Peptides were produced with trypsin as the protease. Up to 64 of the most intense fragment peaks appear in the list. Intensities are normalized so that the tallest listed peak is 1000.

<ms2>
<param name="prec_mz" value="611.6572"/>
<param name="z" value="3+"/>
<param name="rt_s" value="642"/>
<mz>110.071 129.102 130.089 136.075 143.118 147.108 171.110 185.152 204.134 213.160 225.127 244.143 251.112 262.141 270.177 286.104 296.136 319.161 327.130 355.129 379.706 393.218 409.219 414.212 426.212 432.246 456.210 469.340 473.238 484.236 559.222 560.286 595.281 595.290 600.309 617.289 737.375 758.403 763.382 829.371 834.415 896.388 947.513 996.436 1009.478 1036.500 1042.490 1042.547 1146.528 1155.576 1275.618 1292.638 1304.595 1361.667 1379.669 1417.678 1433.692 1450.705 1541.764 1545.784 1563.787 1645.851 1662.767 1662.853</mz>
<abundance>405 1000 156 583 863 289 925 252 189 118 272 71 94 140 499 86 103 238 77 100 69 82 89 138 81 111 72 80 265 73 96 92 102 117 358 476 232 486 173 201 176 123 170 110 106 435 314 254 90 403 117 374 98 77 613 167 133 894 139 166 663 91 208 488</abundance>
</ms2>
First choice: AVVLASHLGRPN(deam)GSPNDK (prob. 0.98)
Mods: deamidation on N12
Share of listed intensity explained: 59%
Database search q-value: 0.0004
Neutral mass: 1831.950 Da
Annotation: 262.141 y2 +DK; 473.238 y4 +PN; 617.289 y6 +GS; 829.371 y8 +PN(deam); 1042.490 y10 +GR; 1155.576 y11 +L; 1292.638 y12 +H; 1379.669 y13 +S; 1450.705 y14 +A; 1563.787 y15 +L; 1662.853 y16 +V; 171.110 b2 +AV; 270.177 b3 +V; 129.102 y1-18; 456.210 y4-17; 484.236 y9-18^2+; 1275.618 y12-17; 1361.667 y13-18; 1433.692 y14-17; 1545.784 y15-18; 143.118 a2; 213.160 internal VL; 296.136 internal ASH; 327.130 internal PND; 409.219 internal LASH; 426.212 internal GRPN(deam); 110.071 imm(H)